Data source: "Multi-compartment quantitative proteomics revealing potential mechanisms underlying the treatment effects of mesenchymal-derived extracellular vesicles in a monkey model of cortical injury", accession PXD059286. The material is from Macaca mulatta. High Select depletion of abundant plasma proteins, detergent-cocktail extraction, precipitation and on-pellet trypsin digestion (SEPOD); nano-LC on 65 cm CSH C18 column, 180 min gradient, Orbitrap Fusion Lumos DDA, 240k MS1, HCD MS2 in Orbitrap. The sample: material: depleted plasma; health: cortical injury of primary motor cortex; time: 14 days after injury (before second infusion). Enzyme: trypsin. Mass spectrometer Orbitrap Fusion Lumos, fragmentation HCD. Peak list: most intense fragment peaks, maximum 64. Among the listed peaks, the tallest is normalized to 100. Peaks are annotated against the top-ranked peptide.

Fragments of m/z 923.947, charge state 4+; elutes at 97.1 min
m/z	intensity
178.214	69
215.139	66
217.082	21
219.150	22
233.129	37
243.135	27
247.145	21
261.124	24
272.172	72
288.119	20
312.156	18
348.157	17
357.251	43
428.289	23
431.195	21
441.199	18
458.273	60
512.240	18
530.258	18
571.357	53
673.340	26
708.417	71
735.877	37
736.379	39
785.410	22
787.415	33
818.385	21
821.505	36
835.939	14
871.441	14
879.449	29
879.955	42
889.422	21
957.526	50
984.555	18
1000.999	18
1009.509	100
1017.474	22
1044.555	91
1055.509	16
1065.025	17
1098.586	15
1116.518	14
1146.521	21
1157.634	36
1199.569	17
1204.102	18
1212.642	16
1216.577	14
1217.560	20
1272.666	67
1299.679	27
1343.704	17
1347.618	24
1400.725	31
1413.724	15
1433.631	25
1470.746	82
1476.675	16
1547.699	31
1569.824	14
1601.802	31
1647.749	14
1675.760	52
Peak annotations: a2 215.139 | int. SE 217.082 | int. PY-CO 233.129 | b2 243.135 | int. PY 261.124 | y2 272.172 | int. SEA 288.119 | b3-H2O 312.156 | int. PYS 348.157 | b4-H2O 441.199 | y4 458.273 | b5-H2O 512.240 | y5 571.357 | y18+++ 673.340 | y6 708.417 | y13++ 735.877 | y13++ iso1 736.379 | y14++ 785.410 | y7 821.505 | y15++ 835.939 | y16++ 879.449 | y16++ iso1 879.955 | y8 984.555 | y18-NH3++ 1000.999 | y18++ 1009.509 | y19-NH3++ 1065.025 | b11-NH3 1199.569 | y10 1212.642 | b11 1216.577 | y11 1299.679 | b12 1347.618 | y12 1413.724 | y13 1470.746 | b13 1476.675 | b14 1547.699 | y14 1569.824 | b15 1675.760
Putative IDs:
1. ELSEAEQATRTMEAQPYSTVGNSNNYLHLSVPR: 0.99
Intensity explained: 61%
Observed mass: 3691.759 Da
Order not fixed by the main ion series: E1-L2, S3-T11, P16-Y17, S30-V31, P32-R33
Probable co-eluting peptide: VFSNGADLSGITEEAPLK (2+), giving b2 247.145 | y3 357.251 | y4 428.289 | y7 787.415 | y9 957.526 | y10 1044.555 | y11 1157.634 | y12 1272.666 | y13 1343.704 | y14 1400.725 | y16 1601.802